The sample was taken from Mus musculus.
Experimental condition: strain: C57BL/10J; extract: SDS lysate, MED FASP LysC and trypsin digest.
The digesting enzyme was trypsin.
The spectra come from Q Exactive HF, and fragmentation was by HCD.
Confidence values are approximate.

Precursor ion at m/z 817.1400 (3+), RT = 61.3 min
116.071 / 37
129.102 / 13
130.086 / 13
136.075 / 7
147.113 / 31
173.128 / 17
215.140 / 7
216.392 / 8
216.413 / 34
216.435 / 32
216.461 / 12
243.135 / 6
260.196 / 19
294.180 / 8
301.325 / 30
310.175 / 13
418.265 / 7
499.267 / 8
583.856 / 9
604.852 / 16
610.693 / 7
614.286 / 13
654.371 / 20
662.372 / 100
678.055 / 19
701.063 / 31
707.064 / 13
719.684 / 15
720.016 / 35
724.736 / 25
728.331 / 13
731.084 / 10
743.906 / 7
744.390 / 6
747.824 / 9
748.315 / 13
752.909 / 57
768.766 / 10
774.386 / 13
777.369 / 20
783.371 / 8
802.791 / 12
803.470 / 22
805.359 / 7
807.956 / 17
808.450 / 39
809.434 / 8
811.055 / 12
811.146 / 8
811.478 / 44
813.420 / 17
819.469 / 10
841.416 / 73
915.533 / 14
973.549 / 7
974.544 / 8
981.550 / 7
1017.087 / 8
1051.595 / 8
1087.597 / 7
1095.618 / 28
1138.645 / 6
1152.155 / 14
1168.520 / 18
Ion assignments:
- 147.113: y1 +K
- 260.196: y2 +I
- 418.265: y4 +SA
- 819.469: y16++
- 583.856: b10++
- 915.533: b17++
- 1095.618: b21++
- 1152.155: b22++ +I
- 129.102: y1-H2O
- 130.086: y1-NH3
- 1051.595: b20-NH3++
- 811.146: p-H2O+++
- 811.478: p-NH3+++
Match: LRRAVSEVVRPASTPPIMASAIK
Reliability: 0.90
Mods: none | Molecular formula: C107H189N33O30S | Monoisotopic mass: 2448.3999 Da | Share of listed intensity explained: 19% | From protein: SRC kinase signaling inhibitor 1 (Srcin1, Q9QWI6) | Residues whose order the peaks leave open: L1-E7, V8-R10, P11-I17, M18-A19, S20-A21